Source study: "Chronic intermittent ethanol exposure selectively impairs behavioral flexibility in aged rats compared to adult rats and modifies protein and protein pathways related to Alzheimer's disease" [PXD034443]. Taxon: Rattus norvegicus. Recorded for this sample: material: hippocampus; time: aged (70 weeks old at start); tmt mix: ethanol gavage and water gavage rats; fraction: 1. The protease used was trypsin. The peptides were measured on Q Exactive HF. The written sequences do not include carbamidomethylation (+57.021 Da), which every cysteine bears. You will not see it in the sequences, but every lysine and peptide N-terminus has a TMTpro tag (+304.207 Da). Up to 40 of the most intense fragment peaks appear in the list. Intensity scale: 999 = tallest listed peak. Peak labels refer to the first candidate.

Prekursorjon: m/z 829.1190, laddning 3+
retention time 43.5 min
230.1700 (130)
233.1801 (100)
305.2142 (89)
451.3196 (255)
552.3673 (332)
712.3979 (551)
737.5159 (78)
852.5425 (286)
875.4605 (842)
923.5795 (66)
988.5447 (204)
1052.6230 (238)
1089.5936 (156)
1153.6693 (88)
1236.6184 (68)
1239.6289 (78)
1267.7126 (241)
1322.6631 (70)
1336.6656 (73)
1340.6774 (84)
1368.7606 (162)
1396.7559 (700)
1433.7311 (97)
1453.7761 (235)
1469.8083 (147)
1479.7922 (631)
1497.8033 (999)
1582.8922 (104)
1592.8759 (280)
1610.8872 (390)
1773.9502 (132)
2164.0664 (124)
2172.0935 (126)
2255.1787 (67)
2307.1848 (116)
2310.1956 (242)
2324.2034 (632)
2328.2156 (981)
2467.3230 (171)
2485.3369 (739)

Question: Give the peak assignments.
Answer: y1 at 451.3196, y2 at 552.3673, y3 at 712.3979, y4 at 875.4605, y5 at 988.5447, y6 at 1089.5936, y9 at 1433.7311, b1 at 737.5159, b2 at 852.5425, b3 at 923.5795, b4 at 1052.6230, b5 at 1153.6693, b6 at 1267.7126, b7 at 1396.7559, b8 at 1497.8033, b9 at 1610.8872, b10 at 1773.9502, b8-H2O at 1479.7922, b9-H2O at 1592.8759, a7 at 1368.7606, a8 at 1469.8083, a9 at 1582.8922, parent at 2485.3369, cleaved tag at 305.2142

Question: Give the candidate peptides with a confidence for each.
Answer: KDAETNETIYCTK (confident)

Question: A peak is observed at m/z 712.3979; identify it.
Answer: The ion y3 accounts for m/z 712.3979: the last 3 residues (CTK), charge 1+.

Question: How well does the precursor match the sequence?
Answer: The calculated m/z equals 829.1190; accordingly, the error equals 0.0 ppm.

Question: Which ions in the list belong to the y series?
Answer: y1, y2, y3, y4, y5, y6 and y9.